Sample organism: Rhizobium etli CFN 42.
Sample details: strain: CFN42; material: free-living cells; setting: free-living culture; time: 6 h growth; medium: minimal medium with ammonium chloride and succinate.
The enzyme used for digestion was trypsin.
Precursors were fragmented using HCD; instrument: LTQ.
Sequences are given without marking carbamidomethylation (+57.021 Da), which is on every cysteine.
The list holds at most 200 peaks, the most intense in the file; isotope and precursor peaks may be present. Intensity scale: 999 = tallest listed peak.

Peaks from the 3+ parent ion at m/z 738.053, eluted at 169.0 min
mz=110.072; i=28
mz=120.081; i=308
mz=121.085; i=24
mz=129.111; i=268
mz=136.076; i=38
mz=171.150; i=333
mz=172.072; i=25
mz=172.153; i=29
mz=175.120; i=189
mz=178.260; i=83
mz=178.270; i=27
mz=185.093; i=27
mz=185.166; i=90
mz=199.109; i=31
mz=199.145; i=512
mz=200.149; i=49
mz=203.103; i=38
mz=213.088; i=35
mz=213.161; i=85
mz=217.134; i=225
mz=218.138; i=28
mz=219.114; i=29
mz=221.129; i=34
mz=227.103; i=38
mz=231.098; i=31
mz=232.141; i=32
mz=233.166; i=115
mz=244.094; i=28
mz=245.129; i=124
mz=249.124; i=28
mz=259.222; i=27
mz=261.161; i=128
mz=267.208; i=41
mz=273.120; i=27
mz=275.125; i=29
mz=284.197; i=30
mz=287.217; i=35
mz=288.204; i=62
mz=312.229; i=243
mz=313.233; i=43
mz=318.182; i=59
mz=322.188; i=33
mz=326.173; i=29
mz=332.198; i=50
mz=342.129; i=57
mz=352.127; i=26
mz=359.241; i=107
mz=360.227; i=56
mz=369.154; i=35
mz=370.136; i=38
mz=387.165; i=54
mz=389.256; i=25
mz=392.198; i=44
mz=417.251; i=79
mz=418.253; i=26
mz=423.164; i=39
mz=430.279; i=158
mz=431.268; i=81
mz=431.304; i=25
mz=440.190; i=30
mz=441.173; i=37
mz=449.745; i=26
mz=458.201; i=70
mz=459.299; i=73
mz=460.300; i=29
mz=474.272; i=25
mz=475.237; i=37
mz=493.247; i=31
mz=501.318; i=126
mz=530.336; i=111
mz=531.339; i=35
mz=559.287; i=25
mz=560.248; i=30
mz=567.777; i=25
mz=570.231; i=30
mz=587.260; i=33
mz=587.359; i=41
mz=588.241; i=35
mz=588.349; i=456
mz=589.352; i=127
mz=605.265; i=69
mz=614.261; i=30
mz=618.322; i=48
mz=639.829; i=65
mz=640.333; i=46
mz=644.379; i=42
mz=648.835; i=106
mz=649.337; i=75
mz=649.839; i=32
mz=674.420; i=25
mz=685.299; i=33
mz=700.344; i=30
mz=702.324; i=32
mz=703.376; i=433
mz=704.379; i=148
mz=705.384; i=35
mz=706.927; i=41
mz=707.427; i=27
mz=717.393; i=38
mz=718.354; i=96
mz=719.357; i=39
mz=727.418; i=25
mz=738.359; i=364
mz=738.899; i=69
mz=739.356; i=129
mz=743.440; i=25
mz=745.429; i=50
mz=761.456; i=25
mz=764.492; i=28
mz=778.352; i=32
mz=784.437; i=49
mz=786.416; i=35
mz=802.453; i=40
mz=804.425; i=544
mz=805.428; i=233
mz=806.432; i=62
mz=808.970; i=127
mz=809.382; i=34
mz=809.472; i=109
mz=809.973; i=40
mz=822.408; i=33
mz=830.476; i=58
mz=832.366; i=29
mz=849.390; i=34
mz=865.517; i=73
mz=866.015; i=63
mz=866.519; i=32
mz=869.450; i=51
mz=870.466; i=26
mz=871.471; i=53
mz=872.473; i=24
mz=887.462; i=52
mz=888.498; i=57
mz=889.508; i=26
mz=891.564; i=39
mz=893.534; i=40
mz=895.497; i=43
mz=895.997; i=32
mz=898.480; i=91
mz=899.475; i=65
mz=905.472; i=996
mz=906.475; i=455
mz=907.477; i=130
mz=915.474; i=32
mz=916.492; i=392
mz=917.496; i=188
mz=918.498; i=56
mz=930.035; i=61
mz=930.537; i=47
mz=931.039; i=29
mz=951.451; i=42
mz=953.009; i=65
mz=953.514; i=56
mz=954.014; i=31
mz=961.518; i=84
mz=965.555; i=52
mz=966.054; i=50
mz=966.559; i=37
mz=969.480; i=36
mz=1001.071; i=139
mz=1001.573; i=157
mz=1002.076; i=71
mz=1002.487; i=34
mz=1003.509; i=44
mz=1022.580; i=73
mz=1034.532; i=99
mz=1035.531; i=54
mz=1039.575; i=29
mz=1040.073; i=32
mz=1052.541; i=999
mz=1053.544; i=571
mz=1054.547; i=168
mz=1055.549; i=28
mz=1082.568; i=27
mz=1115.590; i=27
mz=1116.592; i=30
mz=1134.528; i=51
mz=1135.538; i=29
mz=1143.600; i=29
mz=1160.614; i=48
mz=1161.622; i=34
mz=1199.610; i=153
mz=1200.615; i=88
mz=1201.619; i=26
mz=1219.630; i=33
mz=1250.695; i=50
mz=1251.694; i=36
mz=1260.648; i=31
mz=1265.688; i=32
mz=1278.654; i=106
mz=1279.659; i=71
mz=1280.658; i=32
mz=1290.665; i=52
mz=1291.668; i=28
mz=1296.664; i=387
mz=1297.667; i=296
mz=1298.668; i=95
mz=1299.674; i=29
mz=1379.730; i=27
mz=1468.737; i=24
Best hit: VVIFAGGTGNPFFTTDSAAALR (99%)
Mods: none
Chemical formula: C101H154N26O30
Intensity explained: 69%
Cleavages seen: 20 of 21
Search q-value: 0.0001
Order not fixed by the main ion series: none
Assigned peaks:
m/z 1052.541: y10
m/z 905.472: y9
m/z 1053.544: y10 isotope
m/z 804.425: y8
m/z 199.145: b2
m/z 588.349: y6
m/z 906.475: y9 isotope
m/z 703.376: y7
m/z 916.492: b10
m/z 1296.664: y12
m/z 171.150: a2
m/z 120.081: imm. F
m/z 1297.667: y12 isotope
m/z 312.229: b3
m/z 805.428: y8 isotope
m/z 217.134: int PF-CO
m/z 175.120: y1
m/z 917.496: b10 isotope
m/z 1054.547: y10 2nd isotope
m/z 430.279: y4
m/z 1199.610: y11
m/z 704.379: y7 isotope
m/z 907.477: y9 2nd isotope
m/z 261.161: int IF
m/z 589.352: y6 isotope
m/z 501.318: y5
m/z 245.129: int PF
m/z 233.166: int IF-CO
m/z 530.336: b5
m/z 359.241: y3
m/z 648.835: y12^2+
m/z 1278.654: y12-H2O
m/z 1034.532: y10-H2O
m/z 1298.668: y12 2nd isotope
m/z 898.480: b10-H2O
m/z 185.166: int VI-CO
m/z 1200.615: y11 isotope
m/z 213.161: int VI
m/z 431.268: int VIFA
m/z 649.337: y12^2+ isotope
m/z 459.299: b4
m/z 1279.659: y12-H2O isotope
m/z 639.829: y12-H2O^2+
m/z 899.475: b10-H2O isotope
m/z 288.204: y2
m/z 806.432: y8 2nd isotope
m/z 888.498: a10
m/z 918.498: b10 2nd isotope
m/z 360.227: int VIF
m/z 1035.531: y10-H2O isotope
m/z 887.462: y9-H2O
m/z 1290.665: b13-NH3
m/z 745.429: b8
m/z 332.198: int IFA
m/z 200.149: b2 isotope
m/z 784.437: b9-H2O
m/z 1160.614: b12
m/z 640.333: y12-H2O^2+ isotope
m/z 392.198: int PFF
m/z 313.233: b3 isotope
m/z 644.379: b7
m/z 587.359: b6
m/z 802.453: b9
m/z 203.103: int TT
m/z 786.416: y8-H2O
m/z 705.384: y7 2nd isotope
m/z 531.339: b5 isotope
m/z 1161.622: b12 isotope
m/z 221.129: int FT-CO
m/z 1280.658: y12-H2O 2nd isotope
m/z 649.839: y12^2+ 2nd isotope
m/z 493.247: int PFFT
m/z 460.300: b4 isotope
m/z 172.153: a2 isotope
m/z 219.114: int FA
m/z 1299.674: y12 3rd isotope
m/z 1055.549: y10 3rd isotope
m/z 218.138: int PF-CO isotope
m/z 249.124: int FT
m/z 1291.668: b13-NH3 isotope
m/z 185.093: int TT-H2O
m/z 273.120: int TGN
m/z 889.508: a10 isotope
m/z 1201.619: y11 2nd isotope
m/z 172.072: int GN
m/z 431.304: a4
m/z 727.418: b8-H2O
m/z 121.085: imm. F isotope